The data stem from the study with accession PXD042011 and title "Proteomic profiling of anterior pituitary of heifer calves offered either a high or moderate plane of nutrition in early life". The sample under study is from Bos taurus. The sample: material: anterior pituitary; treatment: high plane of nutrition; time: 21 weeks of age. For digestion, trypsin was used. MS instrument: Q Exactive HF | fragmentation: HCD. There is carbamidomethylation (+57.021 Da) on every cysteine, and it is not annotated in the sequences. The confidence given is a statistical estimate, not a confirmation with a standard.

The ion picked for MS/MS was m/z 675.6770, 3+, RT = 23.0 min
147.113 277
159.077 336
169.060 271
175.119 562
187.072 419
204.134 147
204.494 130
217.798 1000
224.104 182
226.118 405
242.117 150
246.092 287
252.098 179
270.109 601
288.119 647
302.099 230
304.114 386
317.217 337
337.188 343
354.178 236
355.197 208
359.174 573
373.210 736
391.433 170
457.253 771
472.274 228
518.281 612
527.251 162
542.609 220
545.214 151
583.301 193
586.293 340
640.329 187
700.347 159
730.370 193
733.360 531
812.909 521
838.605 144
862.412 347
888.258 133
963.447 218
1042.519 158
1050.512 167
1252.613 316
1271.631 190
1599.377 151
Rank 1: EGTLPQQAASSPKEEVPEK 99%
Formula: C86H141N23O33
Error: +1.5 ppm
Share of listed intensity explained: 35%
Bonds covered: 9 of 18
From protein: MAP7 domain containing 2 (MAP7D2, A0AAA9SFZ5)
Protein's organism: Bos taurus
Ions assigned: y3 = 373.21 | b3 = 288.12 | b3-H2O = 270.11 | y15++ = 812.91 | b2 = 187.07 | a2 = 159.08 | y1 = 147.11 | b2-H2O = 169.06 | PQQ internal = 354.18 | y4 = 472.27 | y3-H2O = 355.20 | y5-H2O = 583.30 | y6 = 730.37 | y12 = 1271.63 | y13++ = 700.35
Looks chimeric with: DADSTEFEPNAR [z=2] - y1 = 175.12 | b3 = 302.10 | y4 = 457.25 | y5 = 586.29 | y6 = 733.36 | y8 = 963.45